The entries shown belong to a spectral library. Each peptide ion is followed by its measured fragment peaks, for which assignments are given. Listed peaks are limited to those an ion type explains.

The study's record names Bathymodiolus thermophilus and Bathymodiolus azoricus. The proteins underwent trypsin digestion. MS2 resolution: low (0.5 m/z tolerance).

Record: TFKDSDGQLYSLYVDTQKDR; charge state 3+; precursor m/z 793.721
647.55:113 "y5" / 694.54:158 "y11^2 or b6" / 711.33:1000 "y18^3" / 762.26:241 "y6" / 763.28:132 "y6 13C" / 815.30:140 "y13^2" /
843.72:390 "y14^2" / 861.55:285 "y7" / 901.23:123 "y15^2" / 1001.97:490 "y17^2" / 1024.53:182 "y8" / 1065.98:191 "y18^2" /
1103.34:272 "b19^2"
Est. probability: 0.99

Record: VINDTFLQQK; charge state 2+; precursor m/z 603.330
185.32:55 "a2" / 213.21:78 "b2" / 275.28:54 "y2" / 385.32:96 "y3-18" / 403.29:211 "y3" / 442.27:68 "b4" /
488.35:58 "y8-18^2" / 497.30:194 "y8^2" / 516.26:229 "y4" / 543.33:108 "b5" / 553.82:102 "y9^2" / 594.61:643 "precursor-18^2" /
663.45:179 "y5" / 690.42:74 "b6" / 764.45:122 "y6" / 785.34:46 "b7-18" / 786.38:88 "b7-17" / 803.28:160 "b7" /
879.48:168 "y7" / 931.37:117 "b8" / 975.41:49 "y8-18" / 993.44:1000 "y8" / 994.50:136 "y8 13C" / 1059.54:119 "b9"
Est. probability: 0.99

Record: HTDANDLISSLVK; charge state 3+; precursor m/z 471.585
323.83:77 "y6^2" / 327.70:105 "b6^2" / 354.08:78 "b3" / 380.32:75 "y7^2" / 384.17:597 "b7^2" / 440.74:478 "b8^2" /
446.41:61 "y4" / 484.40:100 "b9^2" / 533.37:676 "y5" / 633.86:377 "b12^2" / 646.52:1000 "y6" / 647.48:81 "y6 13C" /
654.27:672 "b6" / 767.30:287 "b7"
Est. probability: 0.99